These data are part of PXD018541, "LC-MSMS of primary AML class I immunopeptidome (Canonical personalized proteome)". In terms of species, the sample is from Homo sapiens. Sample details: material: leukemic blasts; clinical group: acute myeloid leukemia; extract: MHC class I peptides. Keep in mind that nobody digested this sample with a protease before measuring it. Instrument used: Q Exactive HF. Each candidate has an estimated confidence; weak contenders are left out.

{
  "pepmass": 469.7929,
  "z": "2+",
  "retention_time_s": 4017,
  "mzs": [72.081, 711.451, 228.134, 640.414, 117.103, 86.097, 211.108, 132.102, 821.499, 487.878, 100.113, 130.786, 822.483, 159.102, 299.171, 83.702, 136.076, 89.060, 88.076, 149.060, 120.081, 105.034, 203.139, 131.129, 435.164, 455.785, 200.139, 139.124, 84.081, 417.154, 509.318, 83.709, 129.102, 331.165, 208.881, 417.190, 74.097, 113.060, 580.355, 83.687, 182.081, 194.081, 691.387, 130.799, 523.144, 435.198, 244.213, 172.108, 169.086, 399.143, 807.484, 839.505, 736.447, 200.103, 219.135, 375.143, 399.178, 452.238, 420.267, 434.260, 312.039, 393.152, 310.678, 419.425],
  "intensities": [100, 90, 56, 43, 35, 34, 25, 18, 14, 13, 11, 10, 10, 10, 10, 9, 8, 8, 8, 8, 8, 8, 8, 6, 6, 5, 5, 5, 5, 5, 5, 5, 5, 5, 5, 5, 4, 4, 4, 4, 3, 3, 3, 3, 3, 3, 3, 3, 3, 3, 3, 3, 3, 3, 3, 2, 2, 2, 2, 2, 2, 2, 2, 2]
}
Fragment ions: 132.102 y1; 203.139 y2; 640.414 y6; 711.451 y7; 839.505 y8; 228.134 b2; 299.171 b3; 736.447 b7; 807.484 b8; 822.483 y8-NH3; 211.108 b2-NH3; 200.139 a2; 172.108 internal QA-CO; 200.103 internal QA; 509.318 internal PRLAA; 72.081 immonium V; 86.097 immonium L/I
Putative peptide: VQAPRLAAL
Match probability: 0.99
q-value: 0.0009
Residues the ladder does not order: P4-A7